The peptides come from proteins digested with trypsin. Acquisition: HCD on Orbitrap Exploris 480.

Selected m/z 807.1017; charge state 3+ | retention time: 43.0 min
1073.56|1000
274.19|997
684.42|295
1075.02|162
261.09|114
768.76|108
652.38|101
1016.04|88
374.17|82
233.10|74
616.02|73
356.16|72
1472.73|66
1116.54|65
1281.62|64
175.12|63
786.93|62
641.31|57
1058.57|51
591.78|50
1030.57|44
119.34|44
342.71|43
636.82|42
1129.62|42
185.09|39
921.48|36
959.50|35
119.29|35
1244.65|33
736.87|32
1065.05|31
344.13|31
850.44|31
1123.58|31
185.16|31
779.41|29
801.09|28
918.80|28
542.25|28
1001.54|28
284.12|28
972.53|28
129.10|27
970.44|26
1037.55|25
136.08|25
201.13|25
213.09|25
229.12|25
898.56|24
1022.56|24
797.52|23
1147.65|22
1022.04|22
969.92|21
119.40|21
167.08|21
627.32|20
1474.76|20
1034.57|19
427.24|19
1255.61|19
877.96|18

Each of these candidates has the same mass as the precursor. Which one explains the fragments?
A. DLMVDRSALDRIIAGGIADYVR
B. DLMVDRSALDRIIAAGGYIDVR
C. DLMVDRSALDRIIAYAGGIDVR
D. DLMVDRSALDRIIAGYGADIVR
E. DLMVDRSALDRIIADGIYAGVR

B: DLMVDRSALDRIIAAGGYIDVR.

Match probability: 99%
What each peak is: 175.12 y1+, 274.19 y2+, 779.41 y7+, 850.44 y8+, 921.48 y9+, 1034.57 y10+, 1147.65 y11+, 652.38 y12++, 1030.57 y19++, 768.76 y21+++, 229.12 b2+, 1116.54 b10+, 636.82 b11++, 877.96 b17++, 959.50 b18++, 1016.04 b19++, 1073.56 b20++, 1129.62 y11-H2O+, 972.53 y18-NH3++, 1022.04 y19-NH3++, 1255.61 b11-NH3+, 1065.05 b20-NH3++, 201.13 a2+, 801.09 precursor-H2O+++, 136.08 immonium Y
Likely also present: EMLVPDAYEGHGQKVVPMDAGCTIPWRLI/4 at m/z 807.15, with 261.09 b2+, 374.17 b3+, 684.42 y5+, 1244.65 y11+, 1472.73 y13+